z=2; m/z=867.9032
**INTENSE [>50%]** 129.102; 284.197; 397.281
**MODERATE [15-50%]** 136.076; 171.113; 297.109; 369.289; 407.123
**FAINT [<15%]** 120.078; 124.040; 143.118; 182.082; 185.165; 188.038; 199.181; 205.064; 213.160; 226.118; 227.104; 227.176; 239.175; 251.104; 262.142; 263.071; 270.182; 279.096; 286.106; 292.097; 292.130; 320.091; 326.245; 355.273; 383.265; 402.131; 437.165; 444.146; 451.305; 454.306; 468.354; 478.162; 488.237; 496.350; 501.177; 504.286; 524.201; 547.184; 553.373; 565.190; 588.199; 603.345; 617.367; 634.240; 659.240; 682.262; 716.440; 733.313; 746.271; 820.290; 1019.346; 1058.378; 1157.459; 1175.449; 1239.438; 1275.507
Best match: AVLLVGYGTDSASGM(ox)DY, 0.99
Mods: oxidation on M15
Molecular formula: C75H115N17O28S
Calculated monoisotopic mass: 1733.7818 Da
Precursor error: +5.8 ppm
Protein's organism: Homo sapiens
Order not fixed by the main ion series: A1-V2, G8-D10, S13-G14
Peak assignments: {"136.076": "imm Y", "143.118": "a2", "171.113": "b2", "182.082": "y1", "185.165": "internal VL-CO", "199.181": "internal LL-CO", "205.064": "internal GM(ox)", "213.160": "internal VL", "227.176": "internal LL", "263.071": "internal M(ox)D", "270.182": "internal LVG", "279.096": "y2-H2O", "284.197": "b3", "292.097": "internal SGM(ox)", "297.109": "y2", "320.091": "internal GM(ox)D", "326.245": "internal VLL", "369.289": "a4", "383.265": "internal LLVG", "397.281": "b4", "407.123": "internal SGM(ox)D", "437.165": "y4-CH4SO", "444.146": "y3", "468.354": "a5", "496.350": "b5", "524.201": "y5-CH4SO", "553.373": "b6", "588.199": "y5", "659.240": "y6", "716.440": "b7", "746.271": "y7", "1175.449": "y12-CH4SO", "1239.438": "y12"}

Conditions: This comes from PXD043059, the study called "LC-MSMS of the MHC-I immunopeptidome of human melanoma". Taxonomy: Homo sapiens. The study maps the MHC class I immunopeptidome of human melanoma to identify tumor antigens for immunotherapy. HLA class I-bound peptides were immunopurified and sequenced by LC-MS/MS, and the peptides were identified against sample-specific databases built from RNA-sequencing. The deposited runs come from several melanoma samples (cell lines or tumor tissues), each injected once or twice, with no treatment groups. The sample: extract: MHC class I immunoprecipitated peptides. The experiment did not involve protease digestion of the sample. Instrument = orbitrap.